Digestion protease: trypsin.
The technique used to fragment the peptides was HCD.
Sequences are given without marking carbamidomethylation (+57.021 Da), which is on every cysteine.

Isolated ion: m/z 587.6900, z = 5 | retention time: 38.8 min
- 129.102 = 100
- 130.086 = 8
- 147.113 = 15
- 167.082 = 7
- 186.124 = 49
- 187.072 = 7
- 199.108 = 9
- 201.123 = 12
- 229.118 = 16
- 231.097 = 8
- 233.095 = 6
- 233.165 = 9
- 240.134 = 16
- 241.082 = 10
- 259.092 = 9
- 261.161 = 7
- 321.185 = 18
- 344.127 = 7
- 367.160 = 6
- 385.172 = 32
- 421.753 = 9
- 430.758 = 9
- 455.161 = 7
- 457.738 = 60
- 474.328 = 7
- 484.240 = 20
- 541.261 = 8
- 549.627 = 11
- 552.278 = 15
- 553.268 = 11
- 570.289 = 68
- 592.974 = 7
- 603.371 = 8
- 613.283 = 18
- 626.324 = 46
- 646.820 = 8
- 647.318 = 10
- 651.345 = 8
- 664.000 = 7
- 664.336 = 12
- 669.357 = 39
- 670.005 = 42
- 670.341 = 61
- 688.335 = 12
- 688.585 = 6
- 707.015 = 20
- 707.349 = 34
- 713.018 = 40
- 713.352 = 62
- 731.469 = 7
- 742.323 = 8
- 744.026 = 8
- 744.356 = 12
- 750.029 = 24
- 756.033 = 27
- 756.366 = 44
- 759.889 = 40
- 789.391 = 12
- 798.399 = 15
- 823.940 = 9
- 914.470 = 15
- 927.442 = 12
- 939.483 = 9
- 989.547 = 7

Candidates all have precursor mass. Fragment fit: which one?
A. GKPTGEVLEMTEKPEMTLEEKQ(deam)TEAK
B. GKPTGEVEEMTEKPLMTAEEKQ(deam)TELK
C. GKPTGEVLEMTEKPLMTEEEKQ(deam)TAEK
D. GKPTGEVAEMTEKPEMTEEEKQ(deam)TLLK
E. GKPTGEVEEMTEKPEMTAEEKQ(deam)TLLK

Chosen: E (GKPTGEVEEMTEKPEMTAEEKQ(deam)TLLK).

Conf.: near certain
Ions assigned: 129.10: y1-H2O+; 130.09: y1-NH3+; 147.11: y1+; 186.12: b2+; 385.17: int. PTGE; 421.75: y7-H2O++; 430.76: y7++; 474.33: y4+; 484.24: int. EKPE; 549.63: y14+++; 552.28: b6-H2O+; 570.29: b6+; 603.37: y5+; 613.28: int. PTGEVE; 626.32: y16+++; 651.35: b7-H2O+; 669.36: b7+; 670.01: y17+++; 670.34: y17+++ isotope; 713.02: y18+++; 713.35: y18+++ isotope; 731.47: y6+; 756.03: y19+++; 756.37: y19+++ isotope; 759.89: y13++; 798.40: b8+; 823.94: y14++; 927.44: b9+; 989.55: y8+